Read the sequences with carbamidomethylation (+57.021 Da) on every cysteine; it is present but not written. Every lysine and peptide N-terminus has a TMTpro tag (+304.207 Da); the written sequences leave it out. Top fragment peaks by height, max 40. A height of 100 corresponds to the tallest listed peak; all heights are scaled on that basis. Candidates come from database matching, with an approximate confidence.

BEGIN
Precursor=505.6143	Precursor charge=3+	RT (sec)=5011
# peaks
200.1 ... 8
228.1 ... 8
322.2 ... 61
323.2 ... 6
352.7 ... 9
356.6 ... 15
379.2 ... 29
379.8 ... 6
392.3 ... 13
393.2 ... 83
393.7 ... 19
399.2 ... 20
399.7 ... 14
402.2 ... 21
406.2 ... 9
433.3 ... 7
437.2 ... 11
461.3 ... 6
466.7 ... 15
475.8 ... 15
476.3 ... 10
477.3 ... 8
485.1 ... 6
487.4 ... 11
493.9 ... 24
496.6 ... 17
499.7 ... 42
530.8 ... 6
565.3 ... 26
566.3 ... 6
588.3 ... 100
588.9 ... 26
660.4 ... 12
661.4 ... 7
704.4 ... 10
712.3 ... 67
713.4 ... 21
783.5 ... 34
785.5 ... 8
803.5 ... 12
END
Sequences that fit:
1. QLGTVFQDFR (prob. 0.99)
Modifications: only the fixed ones
Chemical formula: C63[13C]7H108N16[15N]2O19
Mass error: -0.2 ppm
Intensity explained: 65%
Cleavages seen: 7 of 9
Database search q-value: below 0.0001
Order taken from the database: G3-T4, F9-R10
Interpreted peaks: 322.2 = y2; 356.6 = y5^2+; 393.2 = b5-H2O^2+; 402.2 = b5^2+; 406.2 = y6^2+; 433.3 = b1; 437.2 = y3; 466.7 = b6-H2O^2+; 475.8 = b6^2+; 485.1 = y8^2+; 499.7 = p-H2O^3+; 530.8 = b7-H2O^2+; 565.3 = y4; 566.3 = y4 isotope; 588.3 = b8-H2O^2+; 704.4 = b4; 712.3 = y5; 713.4 = y5 isotope; 785.5 = b5-H2O; 803.5 = b5

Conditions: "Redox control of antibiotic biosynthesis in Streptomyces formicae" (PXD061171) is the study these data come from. Sample: Streptomyces formicae. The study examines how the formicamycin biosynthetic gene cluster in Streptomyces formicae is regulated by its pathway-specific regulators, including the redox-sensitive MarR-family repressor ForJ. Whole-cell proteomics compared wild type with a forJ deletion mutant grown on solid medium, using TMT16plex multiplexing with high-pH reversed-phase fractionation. Experimental condition: material: whole-cell biomass; medium: SFM agar; time: 5 days growth. Digestion protease: trypsin. Spectra were acquired by CID fragmentation; the instrument was Orbitrap Eclipse. MS2 resolution: low (0.5 m/z tolerance).